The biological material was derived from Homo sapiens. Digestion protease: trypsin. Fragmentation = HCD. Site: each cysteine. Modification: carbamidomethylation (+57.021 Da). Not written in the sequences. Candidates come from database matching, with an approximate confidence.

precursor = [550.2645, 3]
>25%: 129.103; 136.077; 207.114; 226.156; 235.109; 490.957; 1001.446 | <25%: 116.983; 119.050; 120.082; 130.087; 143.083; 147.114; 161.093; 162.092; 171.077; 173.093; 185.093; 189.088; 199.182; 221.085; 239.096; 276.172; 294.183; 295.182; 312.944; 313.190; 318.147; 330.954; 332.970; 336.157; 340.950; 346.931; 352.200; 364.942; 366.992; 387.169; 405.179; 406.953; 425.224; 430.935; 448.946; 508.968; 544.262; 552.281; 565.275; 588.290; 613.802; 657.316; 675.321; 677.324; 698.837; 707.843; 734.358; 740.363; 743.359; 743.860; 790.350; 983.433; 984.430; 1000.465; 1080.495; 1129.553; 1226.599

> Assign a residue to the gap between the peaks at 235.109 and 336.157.
For a gap of 101.048, the match is threonine (T), with residue mass 101.048.

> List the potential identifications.
YATSPKPNN[Deamidated]SYMFK, almost certain, 98%

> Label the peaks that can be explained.
207.114 (a2) | 136.077 (imm Y) | 235.109 (b2) | 226.156 (int. PK) | 1001.446 (y8) | 129.103 (y1-18) | 707.843 (y12(2+)) | 675.321 (y5) | 613.802 (y10(2+)) | 294.183 (y2) | 743.860 (y13(2+) 13C) | 657.316 (y11(2+)) | 743.359 (y13(2+)) | 147.114 (y1) | 171.077 (int. TS-18) | 336.157 (b3) | 120.082 (imm F) | 790.350 (y6) | 734.358 (y13-18(2+)) | 425.224 (y3) | 1226.599 (y10) | 405.179 (b4-18) | 313.190 (int. SPK) | 130.087 (y1-17) | 588.290 (y4) | 173.093 (int. AT) | 552.281 (int. PKPNN[Deamidated]) | 698.837 (y12-18(2+)) | 544.262 (p-18(3+)) | 161.093 (int. TS-28) | 189.088 (int. TS) | 565.275 (y9(2+)) | 387.169 (y6-17(2+)) | 983.433 (y8-18) | 185.093 (int. SP) | 276.172 (y2-18) | 318.147 (b3-18)